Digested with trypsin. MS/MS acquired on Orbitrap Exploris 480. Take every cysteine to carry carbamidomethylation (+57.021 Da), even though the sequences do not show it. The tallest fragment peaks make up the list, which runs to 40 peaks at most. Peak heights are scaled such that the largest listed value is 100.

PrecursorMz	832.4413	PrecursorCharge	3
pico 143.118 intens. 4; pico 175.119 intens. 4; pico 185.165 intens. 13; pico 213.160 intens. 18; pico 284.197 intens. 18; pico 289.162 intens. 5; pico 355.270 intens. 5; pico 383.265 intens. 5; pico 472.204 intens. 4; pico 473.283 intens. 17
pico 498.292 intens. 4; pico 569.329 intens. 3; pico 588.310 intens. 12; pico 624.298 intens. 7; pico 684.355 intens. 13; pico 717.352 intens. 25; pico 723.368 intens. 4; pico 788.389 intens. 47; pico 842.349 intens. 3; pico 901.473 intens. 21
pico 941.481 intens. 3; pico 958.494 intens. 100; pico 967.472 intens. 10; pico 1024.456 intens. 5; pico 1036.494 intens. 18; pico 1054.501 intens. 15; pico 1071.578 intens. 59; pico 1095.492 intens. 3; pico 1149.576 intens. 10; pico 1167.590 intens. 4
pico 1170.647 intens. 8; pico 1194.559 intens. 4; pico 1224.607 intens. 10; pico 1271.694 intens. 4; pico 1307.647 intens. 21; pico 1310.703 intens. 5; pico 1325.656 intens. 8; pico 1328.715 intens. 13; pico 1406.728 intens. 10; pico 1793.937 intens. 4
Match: VLAVDADPDASLGTVLGIAEDALNR (prob. 99%)
PTMs: none; Mass error: +4.2 ppm; Explained intensity: 91%; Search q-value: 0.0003; Observed mass: 2494.302 Da
Peaks accounted for:
y1 175.119
a2 185.165
b2 213.160
b3 284.197
y2 289.162
a4 355.270
b4 383.265
y4 473.283
b5 498.292
b6 569.329
y5 588.310
b7 684.355
y6 717.352
y7 788.389
y8 901.473
y9 958.494
b10 967.472
b11-H2O 1036.494
b11 1054.501
y10 1071.578
b12-H2O 1149.576
b12 1167.590
y11 1170.647
b13 1224.607
y12 1271.694
b14-H2O 1307.647
y13-H2O 1310.703
b14 1325.656
y13 1328.715
y18-H2O 1793.937